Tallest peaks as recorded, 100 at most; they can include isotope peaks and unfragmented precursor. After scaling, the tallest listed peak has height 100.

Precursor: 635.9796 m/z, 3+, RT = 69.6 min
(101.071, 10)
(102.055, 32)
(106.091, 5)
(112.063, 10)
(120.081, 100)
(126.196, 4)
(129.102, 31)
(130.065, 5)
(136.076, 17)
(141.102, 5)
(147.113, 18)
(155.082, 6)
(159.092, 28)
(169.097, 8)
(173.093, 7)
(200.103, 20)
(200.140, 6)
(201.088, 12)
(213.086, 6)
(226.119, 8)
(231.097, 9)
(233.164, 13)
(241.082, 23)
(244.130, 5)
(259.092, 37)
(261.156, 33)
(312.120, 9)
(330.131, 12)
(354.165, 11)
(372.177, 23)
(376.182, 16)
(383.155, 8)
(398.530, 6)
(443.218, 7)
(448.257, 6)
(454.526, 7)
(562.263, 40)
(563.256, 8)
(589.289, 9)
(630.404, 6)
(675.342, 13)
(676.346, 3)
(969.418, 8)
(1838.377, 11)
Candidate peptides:
1. EELIAQAEEAFLWDNK: good, 90%
PTMs: none | Monoisotopic mass: 1904.9156 Da | Error: +0.7 ppm | Share of listed intensity explained: 75% | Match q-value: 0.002 | Residues whose order the peaks leave open: I4-F11
Fragment matches: 101.071 = Imm-Q, 102.055 = a1, 120.081 = Imm-F, 129.102 = y1-H2O, 147.113 = y1, 159.092 = Imm-W, 173.093 = int. AE-CO, 200.103 = int. AQ, 201.088 = int. AE, 231.097 = a2, 241.082 = b2-H2O, 244.130 = y2-NH3, 259.092 = b2, 261.156 = y2, 312.120 = int. AEE-H2O, 330.131 = int. AEE, 354.165 = b3-H2O, 372.177 = b3, 376.182 = y3, 562.263 = y4, 675.342 = y5, 676.346 = y5+i

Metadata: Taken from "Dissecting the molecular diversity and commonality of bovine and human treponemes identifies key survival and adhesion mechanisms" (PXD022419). Sample conditions: organism: Treponema pedis; material: cell pellet. The proteins had been digested by trypsin. Spectra were acquired on Q Exactive.